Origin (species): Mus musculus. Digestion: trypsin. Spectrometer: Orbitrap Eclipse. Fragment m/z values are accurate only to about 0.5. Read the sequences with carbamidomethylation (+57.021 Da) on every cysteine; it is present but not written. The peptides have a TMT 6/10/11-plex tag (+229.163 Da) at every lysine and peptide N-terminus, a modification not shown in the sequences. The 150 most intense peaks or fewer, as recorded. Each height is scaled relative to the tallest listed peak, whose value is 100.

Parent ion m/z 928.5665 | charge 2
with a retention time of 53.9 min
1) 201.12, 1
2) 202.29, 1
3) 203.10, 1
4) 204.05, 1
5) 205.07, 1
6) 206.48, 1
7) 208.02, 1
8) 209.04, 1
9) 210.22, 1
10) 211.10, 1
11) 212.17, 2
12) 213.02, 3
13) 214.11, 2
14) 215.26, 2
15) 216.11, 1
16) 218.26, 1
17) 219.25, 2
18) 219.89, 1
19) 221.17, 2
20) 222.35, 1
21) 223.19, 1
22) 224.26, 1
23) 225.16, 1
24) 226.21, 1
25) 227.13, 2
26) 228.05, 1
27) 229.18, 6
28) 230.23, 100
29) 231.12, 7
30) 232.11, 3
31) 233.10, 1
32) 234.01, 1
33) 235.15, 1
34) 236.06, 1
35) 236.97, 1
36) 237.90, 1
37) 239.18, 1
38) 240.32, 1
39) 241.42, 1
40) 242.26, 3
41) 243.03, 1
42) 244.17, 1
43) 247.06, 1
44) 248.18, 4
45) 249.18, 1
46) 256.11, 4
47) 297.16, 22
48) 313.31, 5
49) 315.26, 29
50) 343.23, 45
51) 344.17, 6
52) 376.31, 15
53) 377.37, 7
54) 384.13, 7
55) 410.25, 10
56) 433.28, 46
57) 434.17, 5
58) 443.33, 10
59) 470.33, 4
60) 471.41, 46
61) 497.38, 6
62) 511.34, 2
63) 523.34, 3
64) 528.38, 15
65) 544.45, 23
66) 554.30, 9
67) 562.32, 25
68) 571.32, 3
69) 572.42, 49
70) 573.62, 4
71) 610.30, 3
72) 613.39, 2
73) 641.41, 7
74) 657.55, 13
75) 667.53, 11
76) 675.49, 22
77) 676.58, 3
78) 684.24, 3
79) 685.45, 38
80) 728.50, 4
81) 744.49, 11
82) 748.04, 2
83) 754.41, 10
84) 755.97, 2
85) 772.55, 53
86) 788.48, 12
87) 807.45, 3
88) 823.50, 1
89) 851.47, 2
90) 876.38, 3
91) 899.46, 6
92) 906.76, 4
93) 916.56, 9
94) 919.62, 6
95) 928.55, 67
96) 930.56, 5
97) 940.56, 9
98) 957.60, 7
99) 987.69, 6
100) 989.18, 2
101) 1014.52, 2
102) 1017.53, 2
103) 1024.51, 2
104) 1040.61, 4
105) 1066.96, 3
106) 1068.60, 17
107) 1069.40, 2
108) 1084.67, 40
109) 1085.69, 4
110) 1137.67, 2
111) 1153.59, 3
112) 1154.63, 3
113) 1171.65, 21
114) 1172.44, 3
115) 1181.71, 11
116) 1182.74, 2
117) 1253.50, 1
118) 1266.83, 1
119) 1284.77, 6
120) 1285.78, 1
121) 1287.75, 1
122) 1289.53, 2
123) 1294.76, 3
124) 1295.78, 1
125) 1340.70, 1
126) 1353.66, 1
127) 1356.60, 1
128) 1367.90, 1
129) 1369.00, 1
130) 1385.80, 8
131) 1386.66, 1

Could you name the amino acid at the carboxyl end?
K, that is, lysine.

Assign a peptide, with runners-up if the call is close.
LQTLSPAQLLEGK
Confidence: near certain, 99%

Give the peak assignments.
- y1, 376.31
- y2, 433.28
- y3, 562.32
- y4, 675.49
- y5, 788.48
- y6, 916.56
- y7, 987.69
- y8, 1084.67
- y9, 1171.65
- y10, 1284.77
- y11, 1385.80
- b1, 343.23
- b2, 471.41
- b3, 572.42
- b4, 685.45
- b5, 772.55
- b7, 940.56
- b8, 1068.60
- b9, 1181.71
- b10, 1294.76
- y6-NH3, 899.46
- y9-NH3, 1154.63
- b3-H2O, 554.30
- b4-H2O, 667.53
- b5-H2O, 754.41
- b6-H2O, 851.47
- a1, 315.26
- a2, 443.33
- a3, 544.45
- a5, 744.49
- a8, 1040.61
- a4 or y4-H2O, 657.55
- precursor-H2O++, 919.62
- y2 iso1, 434.17
- y4 iso1, 676.58
- y8 iso1, 1085.69
- b9 iso1, 1182.74
- y10 iso1, 1285.78
- b10 iso1, 1295.78
- y11 iso1, 1386.66

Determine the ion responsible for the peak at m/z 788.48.
At m/z 788.48 the ion is y5, which denotes the last 5 residues (LLEGK), charge 1+.

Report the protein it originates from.
V-set and immunoglobulin domain-containing protein 10 (Vsig10, D3YX43), residues 292 to 304.

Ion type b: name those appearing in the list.
b1, b2, b3, b4, b5, b7, b8, b9 and b10.

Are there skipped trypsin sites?
No site was missed.